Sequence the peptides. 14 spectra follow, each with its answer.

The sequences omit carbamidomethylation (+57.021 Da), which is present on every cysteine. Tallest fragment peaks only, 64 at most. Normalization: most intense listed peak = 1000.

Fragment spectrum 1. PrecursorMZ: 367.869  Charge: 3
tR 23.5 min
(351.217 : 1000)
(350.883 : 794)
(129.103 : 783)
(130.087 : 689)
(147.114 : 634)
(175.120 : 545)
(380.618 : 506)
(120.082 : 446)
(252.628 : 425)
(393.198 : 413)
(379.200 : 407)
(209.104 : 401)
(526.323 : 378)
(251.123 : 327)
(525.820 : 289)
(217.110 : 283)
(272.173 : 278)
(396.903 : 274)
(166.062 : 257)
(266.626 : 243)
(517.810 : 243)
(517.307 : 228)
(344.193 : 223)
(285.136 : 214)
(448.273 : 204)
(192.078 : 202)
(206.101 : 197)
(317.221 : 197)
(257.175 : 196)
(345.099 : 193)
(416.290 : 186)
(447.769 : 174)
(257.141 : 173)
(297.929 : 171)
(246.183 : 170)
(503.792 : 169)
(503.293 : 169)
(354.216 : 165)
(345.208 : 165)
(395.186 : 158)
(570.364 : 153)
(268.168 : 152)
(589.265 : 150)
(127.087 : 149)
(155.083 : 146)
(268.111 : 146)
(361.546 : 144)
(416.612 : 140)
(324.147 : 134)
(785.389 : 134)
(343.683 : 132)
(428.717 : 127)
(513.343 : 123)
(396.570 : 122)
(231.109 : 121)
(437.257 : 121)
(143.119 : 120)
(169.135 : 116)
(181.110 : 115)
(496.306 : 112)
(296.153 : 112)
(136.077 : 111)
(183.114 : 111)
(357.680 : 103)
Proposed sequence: AHWHGPVAVK (very strong, 99%)
Stretches of unproven order: none
Annotated peaks: y1 147.114, y2 246.183, y3 317.221, y4 416.290, y5 513.343, y5^2 257.175, y6 570.364, y7^2 354.216, y9^3 344.193, b2 209.104, b3 395.186, b4^2 266.626, b5 589.265, b7 785.389, b7^2 393.198, b8^2 428.717, y1-18 129.103, y1-17 130.087, a2 181.110, int PVA 268.168

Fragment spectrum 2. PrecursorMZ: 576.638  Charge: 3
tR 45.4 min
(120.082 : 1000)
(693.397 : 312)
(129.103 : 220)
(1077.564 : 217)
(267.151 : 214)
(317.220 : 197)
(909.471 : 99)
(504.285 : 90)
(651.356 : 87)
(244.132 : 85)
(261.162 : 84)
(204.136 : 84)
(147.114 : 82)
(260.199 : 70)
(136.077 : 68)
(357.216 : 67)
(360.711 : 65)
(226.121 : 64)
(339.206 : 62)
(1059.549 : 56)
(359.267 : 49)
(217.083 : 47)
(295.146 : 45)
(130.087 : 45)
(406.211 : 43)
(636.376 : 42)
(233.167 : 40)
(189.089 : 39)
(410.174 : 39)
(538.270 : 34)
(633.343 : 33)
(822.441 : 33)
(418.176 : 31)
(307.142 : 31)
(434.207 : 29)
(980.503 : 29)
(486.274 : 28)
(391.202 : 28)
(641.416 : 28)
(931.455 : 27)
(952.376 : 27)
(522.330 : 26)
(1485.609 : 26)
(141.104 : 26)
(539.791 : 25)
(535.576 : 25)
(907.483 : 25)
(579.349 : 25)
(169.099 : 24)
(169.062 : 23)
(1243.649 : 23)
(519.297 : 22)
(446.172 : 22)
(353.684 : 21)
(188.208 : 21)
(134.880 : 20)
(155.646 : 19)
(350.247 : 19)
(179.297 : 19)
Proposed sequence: FFDKLPASEGGGYVLK (very strong, 99%)
Stretches of unproven order: none
Annotated peaks: y1 147.114, y2 260.199, y3 359.267, y4 522.330, y5 579.349, y6 636.376, y7 693.397, y8 822.441, y9 909.471, y10 980.503, y11 1077.564, b2 295.146, b3 410.174, b4 538.270, b5 651.356, y1-18 129.103, y1-17 130.087, y11-18 1059.549, b5-18 633.343, a2 267.151, int PA-28 141.104, int PA 169.099, int SE-28 189.089, int SE 217.083, int DK 244.132, int DKL 357.216, int FDK 391.202, int FDKL 504.285, immonium F 120.082, immonium Y 136.077

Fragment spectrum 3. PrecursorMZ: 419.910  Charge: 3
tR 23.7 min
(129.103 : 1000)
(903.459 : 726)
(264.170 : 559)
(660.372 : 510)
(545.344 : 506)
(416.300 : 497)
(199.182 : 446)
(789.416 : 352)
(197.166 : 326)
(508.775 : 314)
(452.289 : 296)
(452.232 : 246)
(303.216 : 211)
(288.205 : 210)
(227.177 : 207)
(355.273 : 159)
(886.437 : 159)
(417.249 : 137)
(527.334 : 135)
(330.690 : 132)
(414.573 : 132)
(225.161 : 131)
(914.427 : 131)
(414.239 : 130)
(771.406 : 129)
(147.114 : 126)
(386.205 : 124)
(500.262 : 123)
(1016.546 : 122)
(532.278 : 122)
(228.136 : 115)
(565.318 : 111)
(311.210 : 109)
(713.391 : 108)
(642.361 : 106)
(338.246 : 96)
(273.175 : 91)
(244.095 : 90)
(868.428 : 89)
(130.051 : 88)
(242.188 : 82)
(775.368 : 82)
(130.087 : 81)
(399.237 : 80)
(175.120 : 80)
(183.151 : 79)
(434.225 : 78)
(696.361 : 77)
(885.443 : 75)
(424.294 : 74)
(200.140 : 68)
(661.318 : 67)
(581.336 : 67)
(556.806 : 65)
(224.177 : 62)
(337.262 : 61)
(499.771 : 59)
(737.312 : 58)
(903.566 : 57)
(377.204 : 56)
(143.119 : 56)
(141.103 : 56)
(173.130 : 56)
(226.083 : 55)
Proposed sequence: KLLNEDEIRK (very strong, 99%)
Stretches of unproven order: none
Annotated peaks: y1 147.114, y2 303.216, y3 416.300, y4 545.344, y4^2 273.175, y5 660.372, y5^2 330.690, y6 789.416, y7 903.459, y7^2 452.232, y8 1016.546, y8^2 508.775, y9^2 565.318, b2 242.188, b3 355.273, b6 713.391, y1-18 129.103, y1-17 130.087, y3-17^2 200.140, y4-18 527.334, y4-18^2 264.170, y5-18 642.361, y6-18 771.406, y6-18^2 386.205, y7-18 885.443, y7-17 886.437, y8-18^2 499.771, y8-17^2 500.262, y9-17^2 556.806, b2-18 224.177, b2-17 225.161, b3-18 337.262, b3-17 338.246, b4-17 452.289, b5-17 581.336, b6-17 696.361, prec-17^3 414.239, int LL-28 199.182, int NE-18 226.083, int LL 227.177, int LN 228.136, int NE 244.095, int EIR 399.237, prec-17^3+i 414.573

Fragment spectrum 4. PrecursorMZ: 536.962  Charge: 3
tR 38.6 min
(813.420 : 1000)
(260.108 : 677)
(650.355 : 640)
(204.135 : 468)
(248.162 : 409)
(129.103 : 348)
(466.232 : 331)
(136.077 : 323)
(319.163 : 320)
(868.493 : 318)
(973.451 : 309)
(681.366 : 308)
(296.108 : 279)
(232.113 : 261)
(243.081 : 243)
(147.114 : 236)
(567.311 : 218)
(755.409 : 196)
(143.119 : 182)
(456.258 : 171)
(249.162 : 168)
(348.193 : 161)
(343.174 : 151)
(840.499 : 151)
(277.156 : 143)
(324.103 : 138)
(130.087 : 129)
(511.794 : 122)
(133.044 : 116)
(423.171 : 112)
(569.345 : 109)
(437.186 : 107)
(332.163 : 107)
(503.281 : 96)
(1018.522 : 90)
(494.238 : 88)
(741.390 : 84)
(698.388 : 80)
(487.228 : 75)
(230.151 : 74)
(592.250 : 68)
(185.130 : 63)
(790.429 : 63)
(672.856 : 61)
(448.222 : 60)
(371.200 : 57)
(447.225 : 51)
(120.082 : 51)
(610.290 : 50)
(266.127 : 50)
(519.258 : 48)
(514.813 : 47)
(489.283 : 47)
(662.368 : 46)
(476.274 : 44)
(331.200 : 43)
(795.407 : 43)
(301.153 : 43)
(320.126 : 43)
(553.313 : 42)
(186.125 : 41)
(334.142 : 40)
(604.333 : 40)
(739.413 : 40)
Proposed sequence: RADIIEGLHQLDTK (very strong, 99%)
Stretches of unproven order: R1-D3, L11-D12
Annotated peaks: y1 147.114, y2 248.162, y4 476.274, y5 604.333, y6 741.390, y6^2 371.200, b3 343.174, b4 456.258, b5 569.345, b6 698.388, b7 755.409, b8 868.493, b9^2 503.281, b10^2 567.311, b12^2 681.366, y1-18 129.103, y1-17 130.087, y2-18 230.151, b12-17^2 672.856, a8 840.499, int HQLD 494.238

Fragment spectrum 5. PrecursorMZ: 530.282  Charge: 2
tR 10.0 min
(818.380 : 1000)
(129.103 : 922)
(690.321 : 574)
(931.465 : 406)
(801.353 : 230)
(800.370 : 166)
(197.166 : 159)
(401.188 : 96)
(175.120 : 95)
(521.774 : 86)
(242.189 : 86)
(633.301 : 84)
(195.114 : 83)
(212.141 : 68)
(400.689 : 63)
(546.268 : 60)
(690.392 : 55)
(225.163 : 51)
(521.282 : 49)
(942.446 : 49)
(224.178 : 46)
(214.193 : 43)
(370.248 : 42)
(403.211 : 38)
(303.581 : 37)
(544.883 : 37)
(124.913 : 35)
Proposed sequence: KIQGSGANER (very strong, 99%)
Stretches of unproven order: G6-E9
Annotated peaks: y1 175.120, y5 546.268, y6 633.301, y7 690.321, y8 818.380, y9 931.465, b2 242.189, b3 370.248, y8-18 800.370, y8-17 801.353, y8-18^2 400.689, b2-18 224.178, b2-17 225.163, a2 214.193, prec-18^2 521.282, prec-17^2 521.774

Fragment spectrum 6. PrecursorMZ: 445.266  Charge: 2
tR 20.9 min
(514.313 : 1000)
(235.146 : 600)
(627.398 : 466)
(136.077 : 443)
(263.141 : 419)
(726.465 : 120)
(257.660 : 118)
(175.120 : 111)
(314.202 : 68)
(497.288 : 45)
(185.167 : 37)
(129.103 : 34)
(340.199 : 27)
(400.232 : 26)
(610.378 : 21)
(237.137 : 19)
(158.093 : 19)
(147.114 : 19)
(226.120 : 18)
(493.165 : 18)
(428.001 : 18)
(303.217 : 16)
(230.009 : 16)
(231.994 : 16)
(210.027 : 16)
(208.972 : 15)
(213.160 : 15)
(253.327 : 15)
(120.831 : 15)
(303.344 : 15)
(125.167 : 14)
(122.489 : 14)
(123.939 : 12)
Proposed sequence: YVIPNKR (very strong, 99%)
Stretches of unproven order: P4-N5
Annotated peaks: y1 175.120, y2 303.217, y4 514.313, y4^2 257.660, y5 627.398, y5^2 314.202, y6 726.465, b2 263.141, y1-17 158.093, y3-17 400.232, y4-17 497.288, y5-17 610.378, a2 235.146, int VI-28 185.167, int VI 213.160, int PNK 340.199, immonium Y 136.077

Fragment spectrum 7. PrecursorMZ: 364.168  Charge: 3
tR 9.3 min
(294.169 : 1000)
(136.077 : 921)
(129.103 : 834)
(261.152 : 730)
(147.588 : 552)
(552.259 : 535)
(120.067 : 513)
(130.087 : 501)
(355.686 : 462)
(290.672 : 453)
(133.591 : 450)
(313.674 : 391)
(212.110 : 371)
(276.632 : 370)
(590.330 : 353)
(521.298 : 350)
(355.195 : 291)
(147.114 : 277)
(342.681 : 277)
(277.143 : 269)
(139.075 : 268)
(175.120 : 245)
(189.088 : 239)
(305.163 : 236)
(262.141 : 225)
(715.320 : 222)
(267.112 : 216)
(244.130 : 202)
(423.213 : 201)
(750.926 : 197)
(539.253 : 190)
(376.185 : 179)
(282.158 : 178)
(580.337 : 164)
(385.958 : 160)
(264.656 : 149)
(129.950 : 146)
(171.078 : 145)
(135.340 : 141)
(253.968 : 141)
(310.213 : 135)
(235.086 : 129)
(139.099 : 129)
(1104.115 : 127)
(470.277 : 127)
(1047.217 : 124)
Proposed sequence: RHEEYNDK (very strong, 99%)
Stretches of unproven order: R1-H2
Annotated peaks: y1 147.114, y2 262.141, y3 376.185, y4 539.253, b2 294.169, b2^2 147.588, b3 423.213, b3^2 212.110, b4 552.259, b4^2 276.632, b5 715.320, y1-18 129.103, y1-17 130.087, y2-18 244.130, b2-17 277.143, b2-17^2 139.075, int HE 267.112, immonium Y 136.077

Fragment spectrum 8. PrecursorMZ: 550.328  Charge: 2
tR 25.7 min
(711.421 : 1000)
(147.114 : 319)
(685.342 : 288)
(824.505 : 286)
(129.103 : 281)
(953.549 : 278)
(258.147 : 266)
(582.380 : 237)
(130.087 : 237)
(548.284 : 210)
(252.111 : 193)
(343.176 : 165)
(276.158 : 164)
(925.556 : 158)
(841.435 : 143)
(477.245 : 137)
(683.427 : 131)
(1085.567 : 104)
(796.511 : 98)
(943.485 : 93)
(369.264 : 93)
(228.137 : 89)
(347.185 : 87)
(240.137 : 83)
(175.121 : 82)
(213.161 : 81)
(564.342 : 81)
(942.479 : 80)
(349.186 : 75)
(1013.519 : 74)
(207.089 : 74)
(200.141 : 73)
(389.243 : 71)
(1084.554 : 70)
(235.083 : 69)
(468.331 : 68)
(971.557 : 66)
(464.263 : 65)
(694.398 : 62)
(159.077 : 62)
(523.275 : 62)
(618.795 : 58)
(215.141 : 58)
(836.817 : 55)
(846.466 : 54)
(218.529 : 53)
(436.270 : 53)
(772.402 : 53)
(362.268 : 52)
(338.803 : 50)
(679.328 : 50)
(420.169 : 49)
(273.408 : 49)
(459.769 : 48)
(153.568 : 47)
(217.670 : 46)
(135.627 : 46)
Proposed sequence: RVIVNEIEK (very strong, 99%)
Stretches of unproven order: R1-I3
Annotated peaks: y1 147.114, y2 276.158, y3 389.243, b3 369.264, b4 468.331, b5 582.380, b6 711.421, b7 824.505, b8 953.549, y1-18 129.103, y1-17 130.087, y2-18 258.147, b6-17 694.398, a6 683.427, a7 796.511, a8 925.556, int VI 213.161

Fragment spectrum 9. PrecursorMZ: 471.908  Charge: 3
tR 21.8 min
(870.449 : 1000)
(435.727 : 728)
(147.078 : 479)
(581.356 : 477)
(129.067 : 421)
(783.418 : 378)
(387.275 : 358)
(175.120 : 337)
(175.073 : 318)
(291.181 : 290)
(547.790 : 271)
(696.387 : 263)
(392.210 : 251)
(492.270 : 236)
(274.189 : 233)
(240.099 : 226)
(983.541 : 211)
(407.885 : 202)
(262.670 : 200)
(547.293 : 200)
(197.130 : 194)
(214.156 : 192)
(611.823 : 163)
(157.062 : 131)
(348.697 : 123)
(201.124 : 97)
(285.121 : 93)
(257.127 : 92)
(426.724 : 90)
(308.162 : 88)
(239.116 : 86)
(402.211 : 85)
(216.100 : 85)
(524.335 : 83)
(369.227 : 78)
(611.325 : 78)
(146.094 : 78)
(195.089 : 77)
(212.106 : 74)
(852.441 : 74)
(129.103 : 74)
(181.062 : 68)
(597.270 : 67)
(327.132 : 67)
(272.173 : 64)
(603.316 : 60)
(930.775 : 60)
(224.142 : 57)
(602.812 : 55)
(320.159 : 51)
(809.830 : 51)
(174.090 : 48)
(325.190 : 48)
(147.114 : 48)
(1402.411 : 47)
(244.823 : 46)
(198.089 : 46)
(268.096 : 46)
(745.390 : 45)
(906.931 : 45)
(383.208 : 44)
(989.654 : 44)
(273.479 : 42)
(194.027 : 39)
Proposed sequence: SSQQISSDGHIVR (very strong, 99%)
Stretches of unproven order: none
Annotated peaks: y1 175.120, y2 274.189, y3 387.275, y4 524.335, y4^2 262.670, y5 581.356, y5^2 291.181, y6 696.387, y6^2 348.697, y7 783.418, y7^2 392.210, y8 870.449, y8^2 435.727, y9 983.541, y9^2 492.270, b2 175.073, y7-18^2 383.208, y8-18 852.441, y8-18^2 426.724, y10-18^2 547.293, y10-17^2 547.790, y11-18^2 611.325, y11-17^2 611.823, b2-18 157.062, b3-18 285.121, a2 147.078, int GH 195.089, int SQ-18 198.089, int IS 201.124, int SQ 216.100, int QQ 257.127

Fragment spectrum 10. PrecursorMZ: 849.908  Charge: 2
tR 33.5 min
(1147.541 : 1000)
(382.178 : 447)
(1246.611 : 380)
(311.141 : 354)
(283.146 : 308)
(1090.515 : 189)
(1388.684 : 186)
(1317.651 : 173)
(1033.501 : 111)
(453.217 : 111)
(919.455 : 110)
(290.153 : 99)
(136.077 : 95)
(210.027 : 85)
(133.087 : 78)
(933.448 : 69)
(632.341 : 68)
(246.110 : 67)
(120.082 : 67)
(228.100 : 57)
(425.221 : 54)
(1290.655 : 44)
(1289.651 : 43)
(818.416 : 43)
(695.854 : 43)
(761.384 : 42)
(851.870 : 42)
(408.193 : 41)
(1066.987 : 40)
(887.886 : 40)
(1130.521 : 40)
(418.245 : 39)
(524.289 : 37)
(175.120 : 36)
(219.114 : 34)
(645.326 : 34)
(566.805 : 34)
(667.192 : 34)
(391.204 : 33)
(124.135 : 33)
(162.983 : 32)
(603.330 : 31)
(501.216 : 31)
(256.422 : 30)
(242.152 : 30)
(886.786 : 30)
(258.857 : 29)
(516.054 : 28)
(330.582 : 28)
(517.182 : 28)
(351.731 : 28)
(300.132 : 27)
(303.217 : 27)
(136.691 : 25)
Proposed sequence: YFAAVGGNASETQVER (very strong, 99%)
Stretches of unproven order: Y1-F2, A9-S10, T12-E15
Annotated peaks: y1 175.120, y5 632.341, y6 761.384, y8 919.455, y9 1033.501, y10 1090.515, y11 1147.541, y12 1246.611, y13 1317.651, y14 1388.684, b2 311.141, b3 382.178, b4 453.217, y11-17 1130.521, a2 283.146, a4 425.221, int FA 219.114, int AAV 242.152, int FAA 290.153, int GGNA 300.132, immonium F 120.082, immonium Y 136.077

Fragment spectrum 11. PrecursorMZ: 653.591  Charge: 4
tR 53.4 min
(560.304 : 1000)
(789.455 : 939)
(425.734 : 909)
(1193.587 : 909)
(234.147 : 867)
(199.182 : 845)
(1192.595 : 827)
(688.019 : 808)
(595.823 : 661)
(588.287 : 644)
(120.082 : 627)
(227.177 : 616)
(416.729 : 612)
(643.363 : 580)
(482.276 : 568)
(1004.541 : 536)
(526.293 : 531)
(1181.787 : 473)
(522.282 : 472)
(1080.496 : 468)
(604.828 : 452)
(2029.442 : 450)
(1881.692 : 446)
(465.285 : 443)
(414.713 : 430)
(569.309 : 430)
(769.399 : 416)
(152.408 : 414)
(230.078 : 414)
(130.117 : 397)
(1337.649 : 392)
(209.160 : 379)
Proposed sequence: RDHLLTNLSSAVNDASQNASGLLSK (strong, 90%)
Stretches of unproven order: R1-L4, L5-N7, V12-A15, S16-Q17, N18-L23, S24-K25
Annotated peaks: y2 234.147, y8 789.455, y10 1004.541, b4 522.282, b7^2 425.734, b8^2 482.276, b10^2 569.309, b11^2 604.828, b7-18^2 416.729, b10-18^2 560.304, b11-18^2 595.823, int HLLT 465.285

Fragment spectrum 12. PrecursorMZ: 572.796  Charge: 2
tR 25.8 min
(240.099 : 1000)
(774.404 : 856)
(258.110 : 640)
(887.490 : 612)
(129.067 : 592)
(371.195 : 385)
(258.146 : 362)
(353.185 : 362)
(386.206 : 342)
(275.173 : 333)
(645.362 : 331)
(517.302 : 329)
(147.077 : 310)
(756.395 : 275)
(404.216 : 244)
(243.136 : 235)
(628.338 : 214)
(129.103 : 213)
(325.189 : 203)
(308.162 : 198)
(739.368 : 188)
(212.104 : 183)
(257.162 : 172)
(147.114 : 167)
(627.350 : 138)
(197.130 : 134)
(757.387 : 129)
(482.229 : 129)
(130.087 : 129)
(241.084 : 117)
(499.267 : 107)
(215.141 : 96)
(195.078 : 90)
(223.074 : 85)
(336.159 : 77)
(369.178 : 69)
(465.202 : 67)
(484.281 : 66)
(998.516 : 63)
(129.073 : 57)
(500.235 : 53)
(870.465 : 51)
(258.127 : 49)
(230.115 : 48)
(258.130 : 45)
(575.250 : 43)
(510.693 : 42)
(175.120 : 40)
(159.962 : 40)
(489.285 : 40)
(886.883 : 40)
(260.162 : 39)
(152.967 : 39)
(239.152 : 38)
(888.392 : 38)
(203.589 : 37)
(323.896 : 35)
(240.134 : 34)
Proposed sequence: EQIEQLEQK (very strong, 99%)
Stretches of unproven order: E1-Q2
Annotated peaks: y1 147.114, y2 275.173, y3 404.216, y4 517.302, y5 645.362, y6 774.404, y7 887.490, b2 258.110, b3 371.195, b4 500.235, y1-18 129.103, y1-17 130.087, y2-18 257.162, y2-17 258.146, y3-18 386.206, y5-18 627.350, y5-17 628.338, y6-18 756.395, y7-17 870.465, y8-17 998.516, b2-18 240.099, b2-17 241.084, b3-18 353.185, b4-18 482.229, a2 230.115, int IE-28 215.141, int IE 243.136, int IEQL 484.281

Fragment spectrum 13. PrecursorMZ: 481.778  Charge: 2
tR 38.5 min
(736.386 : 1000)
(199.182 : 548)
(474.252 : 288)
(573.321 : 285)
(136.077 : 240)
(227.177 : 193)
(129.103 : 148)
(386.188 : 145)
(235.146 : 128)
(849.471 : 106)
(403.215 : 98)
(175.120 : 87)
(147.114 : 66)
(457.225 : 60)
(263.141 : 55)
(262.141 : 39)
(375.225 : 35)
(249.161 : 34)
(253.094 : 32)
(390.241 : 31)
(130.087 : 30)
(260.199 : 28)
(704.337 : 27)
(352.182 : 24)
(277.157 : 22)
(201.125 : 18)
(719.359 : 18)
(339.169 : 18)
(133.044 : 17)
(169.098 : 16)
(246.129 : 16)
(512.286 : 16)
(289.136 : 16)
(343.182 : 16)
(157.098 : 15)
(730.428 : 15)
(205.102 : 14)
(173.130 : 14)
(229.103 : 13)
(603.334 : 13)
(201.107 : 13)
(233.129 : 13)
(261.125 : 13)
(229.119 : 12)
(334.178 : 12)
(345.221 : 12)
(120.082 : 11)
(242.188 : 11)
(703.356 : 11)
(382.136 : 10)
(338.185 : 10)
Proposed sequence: IIYVAPMR (very strong, 99%)
Stretches of unproven order: P6-M7
Annotated peaks: y1 175.120, y3 403.215, y4 474.252, y5 573.321, y6 736.386, y7 849.471, b2 227.177, b3 390.241, y2-17 289.136, y3-17 386.188, y4-17 457.225, y4-17^2 229.119, y6-17 719.359, a2 199.182, int AP 169.098, int PM-28 201.107, int PM 229.103, int YV-28 235.146, int IY-28 249.161, int YV 263.141, int IY 277.157, int YVA 334.178, immonium Y 136.077

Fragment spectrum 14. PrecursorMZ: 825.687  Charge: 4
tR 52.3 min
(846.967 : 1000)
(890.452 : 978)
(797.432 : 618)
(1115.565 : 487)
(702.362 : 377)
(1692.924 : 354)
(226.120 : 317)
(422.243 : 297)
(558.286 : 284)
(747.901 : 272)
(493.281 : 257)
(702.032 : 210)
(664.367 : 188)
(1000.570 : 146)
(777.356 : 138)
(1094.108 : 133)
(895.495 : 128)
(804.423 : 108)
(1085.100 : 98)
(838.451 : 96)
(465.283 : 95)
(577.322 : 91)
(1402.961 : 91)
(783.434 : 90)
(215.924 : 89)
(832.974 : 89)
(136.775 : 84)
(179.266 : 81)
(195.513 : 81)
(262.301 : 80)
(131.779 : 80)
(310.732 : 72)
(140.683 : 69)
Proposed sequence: KPVEEVAEVVREEVVPPLNAPQPSELTTDK (strong, 90%)
Stretches of unproven order: K1-E13, P17-L18, N19-A20, P21-Q22, P23-E25, L26-K30
Annotated peaks: y5 577.322, y8 890.452, y10 1115.565, y10^2 558.286, y15^2 804.423, b13^2 747.901, b14^2 797.432, b15 1692.924, b15^2 846.967, b16^2 895.495, b18^2 1000.570, b6-18 664.367, b15-17^2 838.451, int PQ 226.120, int PPLN 422.243, int PPLNA 493.281

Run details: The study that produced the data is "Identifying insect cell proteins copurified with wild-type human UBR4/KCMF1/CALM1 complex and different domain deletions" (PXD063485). The biological material was derived from Trichoplusia ni. Sample conditions: strain: High Five cells; material: purified recombinant human UBR4/KCMF1/CALM1 complex with copurified insect proteins; extract: HisTrap affinity and size-exclusion purification. Proteins were proteolysed with trypsin. The spectra come from Orbitrap Exploris 480, and fragmentation was by HCD.